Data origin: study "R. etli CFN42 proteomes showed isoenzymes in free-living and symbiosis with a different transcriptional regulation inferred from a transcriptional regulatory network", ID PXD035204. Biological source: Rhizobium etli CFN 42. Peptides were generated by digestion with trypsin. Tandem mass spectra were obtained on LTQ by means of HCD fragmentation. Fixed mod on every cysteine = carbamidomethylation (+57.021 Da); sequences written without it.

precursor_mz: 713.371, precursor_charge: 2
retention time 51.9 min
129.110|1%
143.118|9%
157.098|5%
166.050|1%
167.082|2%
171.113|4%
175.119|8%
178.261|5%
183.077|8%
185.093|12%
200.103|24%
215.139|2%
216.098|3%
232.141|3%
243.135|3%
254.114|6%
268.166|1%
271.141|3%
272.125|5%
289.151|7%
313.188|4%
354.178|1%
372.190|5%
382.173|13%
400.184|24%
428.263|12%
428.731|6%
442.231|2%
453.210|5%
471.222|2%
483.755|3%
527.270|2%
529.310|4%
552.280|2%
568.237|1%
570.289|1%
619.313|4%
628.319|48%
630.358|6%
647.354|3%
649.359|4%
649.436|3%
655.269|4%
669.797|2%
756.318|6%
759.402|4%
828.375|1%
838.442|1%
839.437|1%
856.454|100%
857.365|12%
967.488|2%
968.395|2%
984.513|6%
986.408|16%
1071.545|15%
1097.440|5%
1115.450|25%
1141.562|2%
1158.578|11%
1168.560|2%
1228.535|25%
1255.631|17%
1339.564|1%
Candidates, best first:
1. AVPSSQPETTPVGR | almost certain, 99%
Molecular formula: C60H100N18O22
Monoisotopic mass: 1424.7260 Da
Explained intensity: 62%
Organism: Rhizobium etli
Precursor neutral mass: 1424.727 Da
Order taken from the database: A1-V2, P11-V12
Assigned peaks:
129.110|1% (?)
143.118|9% (a2)
157.098|5% (VG internal)
166.050|1% (?)
167.082|2% (PS-H2O internal)
171.113|4% (b2)
175.119|8% (y1)
178.261|5% (?)
183.077|8% (?)
185.093|12% (PS internal)
200.103|24% (?)
215.139|2% (?)
216.098|3% (SQ internal)
232.141|3% (y2)
243.135|3% (?)
254.114|6% (PSS-H2O internal)
268.166|1% (b3)
271.141|3% (?)
272.125|5% (PSS internal)
289.151|7% (?)
313.188|4% (?)
354.178|1% (?)
372.190|5% (?)
382.173|13% (?)
400.184|24% (PSSQ internal)
428.263|12% (y4)
428.731|6% (y8^2)
442.231|2% (b5)
453.210|5% (?)
471.222|2% (?)
483.755|3% (y9-H2O^2)
527.270|2% (y10-H2O^2)
529.310|4% (y5)
552.280|2% (b6-H2O)
568.237|1% (?)
570.289|1% (b6)
619.313|4% (y12-H2O^2)
628.319|48% (y12^2)
630.358|6% (y6)
647.354|3% (?)
649.359|4% (?)
649.436|3% (?)
655.269|4% (?)
669.797|2% (?)
756.318|6% (?)
759.402|4% (y7)
828.375|1% (?)
838.442|1% (y8-H2O)
839.437|1% (?)
856.454|100% (y8)
857.365|12% (?)
967.488|2% (y9-NH3)
968.395|2% (?)
984.513|6% (y9)
986.408|16% (?)
1071.545|15% (y10)
1097.440|5% (?)
1115.450|25% (?)
1141.562|2% (?)
1158.578|11% (y11)
1168.560|2% (?)
1228.535|25% (?)
1255.631|17% (y12)
1339.564|1% (?)